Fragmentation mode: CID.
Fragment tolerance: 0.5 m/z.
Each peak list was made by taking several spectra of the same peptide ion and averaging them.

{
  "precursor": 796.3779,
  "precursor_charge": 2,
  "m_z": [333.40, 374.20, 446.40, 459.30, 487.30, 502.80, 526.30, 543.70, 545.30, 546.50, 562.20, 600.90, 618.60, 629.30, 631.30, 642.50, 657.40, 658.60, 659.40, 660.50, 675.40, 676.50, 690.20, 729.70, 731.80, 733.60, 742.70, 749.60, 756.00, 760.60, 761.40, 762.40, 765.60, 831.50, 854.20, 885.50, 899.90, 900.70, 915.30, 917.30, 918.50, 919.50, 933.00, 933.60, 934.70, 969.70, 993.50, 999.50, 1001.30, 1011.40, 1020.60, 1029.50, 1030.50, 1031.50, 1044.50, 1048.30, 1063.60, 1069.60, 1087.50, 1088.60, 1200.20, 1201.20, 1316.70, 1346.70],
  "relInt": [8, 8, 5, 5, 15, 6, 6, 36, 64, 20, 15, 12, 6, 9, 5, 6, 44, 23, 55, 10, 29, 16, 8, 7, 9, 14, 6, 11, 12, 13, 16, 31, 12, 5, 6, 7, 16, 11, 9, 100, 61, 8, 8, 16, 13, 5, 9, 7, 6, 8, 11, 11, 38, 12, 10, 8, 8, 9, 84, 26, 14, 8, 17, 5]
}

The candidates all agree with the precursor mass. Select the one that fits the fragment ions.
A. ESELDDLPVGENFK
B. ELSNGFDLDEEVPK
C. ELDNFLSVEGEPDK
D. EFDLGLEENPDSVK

Choice D (EFDLGLEENPDSVK).

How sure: 0.99
Peak labels: 333.40 y3 | 374.20 b3-H2O | 459.30 y8++ | 487.30 b4-H2O | 545.30 y5 | 562.20 b5 | 600.90 y11++ | 642.50 y6-NH3 | 657.40 b6-H2O | 658.60 b6-H2O isotope | 659.40 y6 | 660.50 y6 isotope | 675.40 b6 | 676.50 b6 isotope | 731.80 y13++ | 915.30 b8-H2O | 917.30 y8 | 933.60 b8 | 1029.50 b9-H2O | 1030.50 y9 | 1031.50 y9 isotope | 1069.60 y10-H2O | 1087.50 y10 | 1088.60 y10 isotope | 1346.70 b12